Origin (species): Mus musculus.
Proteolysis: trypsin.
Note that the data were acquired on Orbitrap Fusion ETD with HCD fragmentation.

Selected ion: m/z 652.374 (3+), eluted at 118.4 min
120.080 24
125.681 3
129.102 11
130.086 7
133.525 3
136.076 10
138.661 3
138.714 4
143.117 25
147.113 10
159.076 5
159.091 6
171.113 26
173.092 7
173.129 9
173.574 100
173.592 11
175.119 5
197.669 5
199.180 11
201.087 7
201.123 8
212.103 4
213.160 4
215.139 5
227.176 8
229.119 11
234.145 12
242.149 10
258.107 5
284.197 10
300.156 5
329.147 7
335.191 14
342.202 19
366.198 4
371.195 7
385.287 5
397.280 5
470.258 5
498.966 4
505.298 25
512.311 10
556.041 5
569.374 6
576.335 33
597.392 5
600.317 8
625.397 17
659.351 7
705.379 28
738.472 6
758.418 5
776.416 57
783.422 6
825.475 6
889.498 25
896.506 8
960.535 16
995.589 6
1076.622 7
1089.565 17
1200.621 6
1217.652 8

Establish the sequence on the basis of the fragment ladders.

The precursor m/z of 652.374 at charge 3+ translates to a neutral mass of 1954.100 Da.

Beginning at water plus a proton (19.018), read the y ions from the C-terminus:
y1 147.113: +128.095 = K
y2 234.145: +87.032 = S
y3 335.191: +101.046 = T
y5 505.298: +170.107 = possibly A + V, or G + L/I
y6 576.335: +71.037 = A
y7 705.379: +129.044 = E
y8 776.416: +71.037 = A
y9 889.498: +113.082 = L/I
y10 960.535: +71.037 = A
y11 1089.565: +129.030 = E
Subtract the last y ion from the whole peptide (MH+): 865.54 = unidentified residues

From a start of one proton (1.007), the b ions read from the N-terminal end:
b2 171.113: +170.106 = possibly A + V, or G + L/I
b3 284.197: +113.084 = L/I
b4 397.280: +113.083 = L/I
b5 512.311: +115.031 = D
b6 625.397: +113.086 = L/I
b7 738.472: +113.075 = L/I
b9 995.589: +257.117 = possibly A + W, or E + Q

From b 738.472, y 1089.565 and the neutral mass: 128.08 = Q

Result: <gap 170.106>LLDLLQEALAEA<gap 170.107>TSK, incomplete where a mass is shown. L stands for leucine or isoleucine, which have the same mass.

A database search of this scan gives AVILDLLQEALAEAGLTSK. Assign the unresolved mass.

170.106: AV, 170.106 by calculation
170.107: GL, 170.106 by calculation
Whole peptide: calculated 1954.099 Da, measured 1954.100.

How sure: very strong, 99%
What each peak is: 129.10 = y1-18 | 130.09 = y1-17 | 143.12 = a2 | 147.11 = y1 | 171.11 = b2 | 173.09 = internal EA-28 | 199.18 = internal IL-28 | 201.09 = internal EA | 201.12 = internal LD-28 | 213.16 = internal VI | 215.14 = internal LT | 227.18 = internal IL | 229.12 = internal LD | 234.15 = y2 | 242.15 = internal LQ | 258.11 = internal QE | 284.20 = b3 | 329.15 = internal QEA | 335.19 = y3 | 342.20 = internal ILD | 371.20 = internal LQE | 397.28 = b4 | 470.26 = internal DLLQ | 505.30 = y5 | 512.31 = b5 | 576.34 = y6 | 600.32 = y12-18^2+ | 625.40 = b6 | 705.38 = y7 | 738.47 = b7 | 776.42 = y8 | 889.50 = y9 | 960.54 = y10 | 995.59 = b9 | 1089.57 = y11 | 1200.62 = y12-17 | 1217.65 = y12